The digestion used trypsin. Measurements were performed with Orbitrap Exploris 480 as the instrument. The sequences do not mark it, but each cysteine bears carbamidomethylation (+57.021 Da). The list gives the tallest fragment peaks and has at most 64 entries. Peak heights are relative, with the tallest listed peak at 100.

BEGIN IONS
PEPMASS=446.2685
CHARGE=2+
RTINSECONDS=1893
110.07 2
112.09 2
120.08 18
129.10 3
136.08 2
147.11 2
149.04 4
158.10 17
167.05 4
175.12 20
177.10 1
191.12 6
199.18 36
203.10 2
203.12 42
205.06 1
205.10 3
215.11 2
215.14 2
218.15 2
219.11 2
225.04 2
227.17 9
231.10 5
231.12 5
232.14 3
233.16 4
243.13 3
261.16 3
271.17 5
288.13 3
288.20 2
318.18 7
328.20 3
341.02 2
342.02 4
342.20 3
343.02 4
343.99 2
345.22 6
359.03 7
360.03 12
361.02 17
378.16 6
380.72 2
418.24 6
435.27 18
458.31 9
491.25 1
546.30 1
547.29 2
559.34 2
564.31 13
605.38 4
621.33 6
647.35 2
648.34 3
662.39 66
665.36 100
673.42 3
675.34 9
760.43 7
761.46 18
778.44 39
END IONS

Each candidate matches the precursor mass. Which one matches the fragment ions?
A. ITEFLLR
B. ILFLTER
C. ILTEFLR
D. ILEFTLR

Option C. Matching the b and y ions to the spectrum gives 5 for A, 4 for B, 7 for C and 5 for D.

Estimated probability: 99%
Fragment ions: 112.09 is immonium R-NH3, 120.08 is immonium F, 175.12 is y1, 199.18 is a2, 203.10 is int TE-CO, 215.14 is int LT, 227.17 is b2, 231.10 is int TE, 233.16 is int FL-CO, 261.16 is int FL, 271.17 is y2-NH3, 288.20 is y2, 378.16 is int TEF, 380.72 is y6-H2O++, 418.24 is y3-NH3, 435.27 is y3, 491.25 is int LTEF, 546.30 is y4-H2O, 564.31 is y4, 647.35 is y5-H2O, 665.36 is y5, 760.43 is y6-H2O, 778.44 is y6